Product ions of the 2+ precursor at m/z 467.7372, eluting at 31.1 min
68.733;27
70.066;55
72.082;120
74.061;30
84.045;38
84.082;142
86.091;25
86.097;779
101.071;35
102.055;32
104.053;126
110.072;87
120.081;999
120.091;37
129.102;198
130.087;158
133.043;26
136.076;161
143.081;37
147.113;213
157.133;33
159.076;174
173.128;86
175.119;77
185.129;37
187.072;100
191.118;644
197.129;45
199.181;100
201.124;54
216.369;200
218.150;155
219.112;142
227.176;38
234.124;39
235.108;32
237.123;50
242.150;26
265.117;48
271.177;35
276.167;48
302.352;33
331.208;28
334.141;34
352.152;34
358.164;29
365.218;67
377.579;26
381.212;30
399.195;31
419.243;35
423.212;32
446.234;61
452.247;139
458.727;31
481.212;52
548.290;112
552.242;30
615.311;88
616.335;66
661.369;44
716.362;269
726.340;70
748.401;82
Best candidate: AFTYSFAK
Estimated probability: 99%
Modified residues: none | Chemical formula: C46H63N9O12 | Share of listed intensity explained: 54% | Bonds covered: 6 of 7 | Precursor neutral mass: 933.460 Da
Peak identities:
| m/z | ion |
|---|---|
| 74.061 | T immonium |
| 84.082 | K-NH3 immonium |
| 120.081 | F immonium |
| 129.102 | y1-H2O |
| 130.087 | y1-NH3 |
| 136.076 | Y immonium |
| 147.113 | y1 |
| 191.118 | a2 |
| 201.124 | y2-NH3 |
| 218.150 | y2 |
| 219.112 | b2 |
| 235.108 | int SF |
| 237.123 | int TY-CO |
| 265.117 | int TY |
| 334.141 | int TYS-H2O |
| 352.152 | int TYS |
| 365.218 | y3 |
| 423.212 | y7-H2O++ |
| 452.247 | y4 |
| 458.727 | precursor-H2O++ |
| 552.242 | b5-H2O |
| 615.311 | y5 |
| 716.362 | y6 |

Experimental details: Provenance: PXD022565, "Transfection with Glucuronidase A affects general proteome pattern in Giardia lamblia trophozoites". Origin (species): Giardia duodenalis assemblage B. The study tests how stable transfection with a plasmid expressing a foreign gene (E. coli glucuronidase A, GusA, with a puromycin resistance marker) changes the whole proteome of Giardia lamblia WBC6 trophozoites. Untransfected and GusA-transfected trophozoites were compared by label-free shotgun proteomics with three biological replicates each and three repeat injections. Recorded for this sample: strain: WBC6; material: trophozoites; genotype: wild type (untransfected); medium: modified TYI-S-33. Protein digestion was performed with trypsin. The peptide ions were fragmented by HCD; the mass spectrometer was Q Exactive HF.